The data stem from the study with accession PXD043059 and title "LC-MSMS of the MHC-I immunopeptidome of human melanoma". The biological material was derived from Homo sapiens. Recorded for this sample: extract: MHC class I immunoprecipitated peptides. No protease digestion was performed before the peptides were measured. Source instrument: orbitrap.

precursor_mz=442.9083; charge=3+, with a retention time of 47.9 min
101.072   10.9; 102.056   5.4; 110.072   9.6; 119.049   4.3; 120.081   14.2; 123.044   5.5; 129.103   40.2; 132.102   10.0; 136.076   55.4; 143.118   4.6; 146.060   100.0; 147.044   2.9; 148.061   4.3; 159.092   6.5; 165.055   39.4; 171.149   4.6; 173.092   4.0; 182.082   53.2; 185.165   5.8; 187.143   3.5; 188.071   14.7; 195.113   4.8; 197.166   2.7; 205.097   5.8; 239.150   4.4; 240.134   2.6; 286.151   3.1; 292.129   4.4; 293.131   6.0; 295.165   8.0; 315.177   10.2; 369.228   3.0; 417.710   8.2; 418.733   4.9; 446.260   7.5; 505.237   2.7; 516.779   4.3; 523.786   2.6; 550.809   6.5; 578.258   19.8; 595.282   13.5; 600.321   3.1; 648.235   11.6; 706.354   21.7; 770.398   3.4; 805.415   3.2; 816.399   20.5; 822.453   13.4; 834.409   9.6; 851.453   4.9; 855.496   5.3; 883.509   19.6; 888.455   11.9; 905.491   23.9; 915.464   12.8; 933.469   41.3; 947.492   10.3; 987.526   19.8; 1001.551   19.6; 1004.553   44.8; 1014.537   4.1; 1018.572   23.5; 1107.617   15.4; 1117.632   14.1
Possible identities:
  REYEKQVVLY - confident
PTMs: none | Formula: C61H95N15O18 | Monoisotopic mass: 1325.6980 Da | Error: +3.9 ppm | From protein: Protein FAM91A1 (FAM91A1, Q658Y4) | Protein's organism: Homo sapiens | Measured neutral mass: 1325.703 Da | Order not fixed by the main ion series: R1-E2, Y3-E4
Identified fragments:
182.082 → y1
295.165 → y2
286.151 → b2
578.258 → b4
706.354 → b5
834.409 → b6
417.710 → b6++
933.469 → b7
516.779 → b8++
816.399 → b6-H2O
915.464 → b7-H2O
1014.537 → b8-H2O
905.491 → a7
101.072 → Q immonium
102.056 → E immonium
136.076 → Y immonium